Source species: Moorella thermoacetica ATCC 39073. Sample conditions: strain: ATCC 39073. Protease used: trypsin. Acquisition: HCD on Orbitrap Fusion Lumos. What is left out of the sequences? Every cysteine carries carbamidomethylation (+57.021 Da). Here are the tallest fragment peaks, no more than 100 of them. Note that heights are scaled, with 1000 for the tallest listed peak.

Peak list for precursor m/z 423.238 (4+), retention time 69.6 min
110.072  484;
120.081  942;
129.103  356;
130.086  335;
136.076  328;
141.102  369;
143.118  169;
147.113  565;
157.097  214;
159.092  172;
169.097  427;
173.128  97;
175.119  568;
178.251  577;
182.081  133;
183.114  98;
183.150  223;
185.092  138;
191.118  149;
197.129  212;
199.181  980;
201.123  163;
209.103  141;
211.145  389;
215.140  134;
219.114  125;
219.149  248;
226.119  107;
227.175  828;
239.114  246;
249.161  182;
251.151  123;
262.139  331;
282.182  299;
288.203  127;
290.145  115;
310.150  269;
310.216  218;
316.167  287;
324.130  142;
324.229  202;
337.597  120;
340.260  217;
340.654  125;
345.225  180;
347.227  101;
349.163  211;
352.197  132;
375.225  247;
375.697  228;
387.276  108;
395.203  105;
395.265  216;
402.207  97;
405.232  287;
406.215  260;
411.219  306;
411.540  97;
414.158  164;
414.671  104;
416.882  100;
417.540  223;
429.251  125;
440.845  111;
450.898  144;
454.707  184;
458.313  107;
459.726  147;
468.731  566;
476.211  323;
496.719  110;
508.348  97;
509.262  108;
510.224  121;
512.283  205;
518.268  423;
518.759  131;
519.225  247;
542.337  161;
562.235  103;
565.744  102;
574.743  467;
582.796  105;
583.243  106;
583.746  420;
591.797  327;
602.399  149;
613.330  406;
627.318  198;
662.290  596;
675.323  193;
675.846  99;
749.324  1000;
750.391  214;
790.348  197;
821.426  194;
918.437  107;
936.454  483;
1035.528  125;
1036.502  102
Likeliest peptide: LLIPAFVDAHTHLDK (very high, 99%)
Theoretical neutral mass: 1688.9250 Da | Stretches of unproven order: none
Identified fragments:
a2	199.181
F immonium	120.081
b2	227.175
y8(2+)	468.731
y1	147.113
H immonium	110.072
y8	936.454
y9(2+)	518.268
y5	613.330
y1-H2O	129.103
y1-NH3	130.086
y2	262.139
y10(2+)	591.797
y7(2+)	411.219
int(IPA)	282.182
int(PAF)	316.167
int(AHT)	310.150
y3	375.225
y6(2+)	375.697
b3	340.260
int(LIPA)	395.265
y6	750.391
y4	512.283
int(LIP)	324.229
y11(2+)	627.318
y7	821.426
y8-H2O(2+)	459.726
y12(3+)	450.898
int(DAH)	324.130
int(THL)	352.197
y9	1035.528
int(IPAF)	429.251
y9-H2O(2+)	509.262
y8-H2O	918.437
y10-H2O(2+)	582.796
y12(2+)	675.846
y7-H2O(2+)	402.207
b5	508.348